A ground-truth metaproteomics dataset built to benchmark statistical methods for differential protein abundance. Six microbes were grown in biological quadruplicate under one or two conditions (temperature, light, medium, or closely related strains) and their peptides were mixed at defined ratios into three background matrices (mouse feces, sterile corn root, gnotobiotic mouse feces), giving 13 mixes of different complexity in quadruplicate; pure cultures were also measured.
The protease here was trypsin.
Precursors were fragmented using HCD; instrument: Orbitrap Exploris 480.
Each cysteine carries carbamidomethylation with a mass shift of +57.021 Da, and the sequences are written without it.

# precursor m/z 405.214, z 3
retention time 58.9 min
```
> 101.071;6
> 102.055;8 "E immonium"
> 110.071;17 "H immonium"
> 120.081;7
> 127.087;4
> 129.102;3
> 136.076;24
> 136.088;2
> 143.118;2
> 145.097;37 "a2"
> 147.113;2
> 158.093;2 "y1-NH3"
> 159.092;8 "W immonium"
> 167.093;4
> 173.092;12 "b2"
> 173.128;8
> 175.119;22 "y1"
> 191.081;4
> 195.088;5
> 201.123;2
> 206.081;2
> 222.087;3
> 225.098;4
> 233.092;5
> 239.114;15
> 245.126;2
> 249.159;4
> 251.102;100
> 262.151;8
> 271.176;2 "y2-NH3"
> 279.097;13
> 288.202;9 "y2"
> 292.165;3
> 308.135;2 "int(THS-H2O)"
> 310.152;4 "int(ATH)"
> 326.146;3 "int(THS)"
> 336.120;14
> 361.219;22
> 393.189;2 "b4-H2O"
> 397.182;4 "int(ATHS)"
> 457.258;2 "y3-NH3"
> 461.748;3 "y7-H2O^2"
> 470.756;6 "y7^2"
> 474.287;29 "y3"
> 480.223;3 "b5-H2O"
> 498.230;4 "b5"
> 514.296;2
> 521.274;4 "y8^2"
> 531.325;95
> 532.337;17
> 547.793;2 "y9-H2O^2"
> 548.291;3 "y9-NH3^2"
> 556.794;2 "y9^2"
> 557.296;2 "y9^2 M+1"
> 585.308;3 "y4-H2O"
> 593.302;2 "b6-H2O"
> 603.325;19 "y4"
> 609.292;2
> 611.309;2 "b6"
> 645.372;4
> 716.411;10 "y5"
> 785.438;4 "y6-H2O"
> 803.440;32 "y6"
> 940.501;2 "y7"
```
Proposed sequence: TATHSIEWLR
Match probability: 0.99
Not ruled out: none close
Modified residues: none
Chemical formula: C54H84N16O16
Monoisotopic mass: 1212.6251 Da
Matched intensity: 41%
Bond coverage: 9 of 9
Observed mass: 1212.620 Da
Order not fixed by the main ion series: none